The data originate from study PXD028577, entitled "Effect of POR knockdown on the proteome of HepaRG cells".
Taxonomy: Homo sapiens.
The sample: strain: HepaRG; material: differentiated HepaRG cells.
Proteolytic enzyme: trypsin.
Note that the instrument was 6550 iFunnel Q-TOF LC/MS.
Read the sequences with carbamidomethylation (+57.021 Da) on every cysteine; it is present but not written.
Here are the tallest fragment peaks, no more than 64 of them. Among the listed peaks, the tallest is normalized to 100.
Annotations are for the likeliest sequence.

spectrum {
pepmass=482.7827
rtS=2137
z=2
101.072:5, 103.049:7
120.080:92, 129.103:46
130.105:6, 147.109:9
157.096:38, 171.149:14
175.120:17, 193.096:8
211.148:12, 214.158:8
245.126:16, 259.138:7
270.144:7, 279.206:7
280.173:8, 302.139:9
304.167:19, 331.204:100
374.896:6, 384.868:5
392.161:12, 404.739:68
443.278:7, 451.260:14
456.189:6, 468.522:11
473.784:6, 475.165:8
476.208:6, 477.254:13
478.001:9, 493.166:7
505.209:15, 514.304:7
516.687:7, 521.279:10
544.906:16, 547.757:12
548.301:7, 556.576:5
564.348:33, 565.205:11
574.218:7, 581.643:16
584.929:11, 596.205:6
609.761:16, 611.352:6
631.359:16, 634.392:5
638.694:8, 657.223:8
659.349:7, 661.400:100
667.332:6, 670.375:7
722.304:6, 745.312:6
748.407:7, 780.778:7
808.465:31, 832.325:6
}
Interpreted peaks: {"175.120": "y1", "451.260": "y3", "564.348": "y4", "661.400": "y5", "331.204": "y5(2+)", "808.465": "y6", "404.739": "y6(2+)", "157.096": "b2", "304.167": "b3", "514.304": "b5", "129.103": "a2", "473.784": "precursor-18(2+)", "245.126": "FP internal", "120.080": "F immonium", "130.105": "a2 isotope"}
Proposed peptides:
#1 GVFPLLYR - firm, 99%
Calculated monoisotopic mass: 963.5542 Da
Mass error: -3.5 ppm
Backbone bonds with an ion: 5 of 7
Neutral mass: 963.551 Da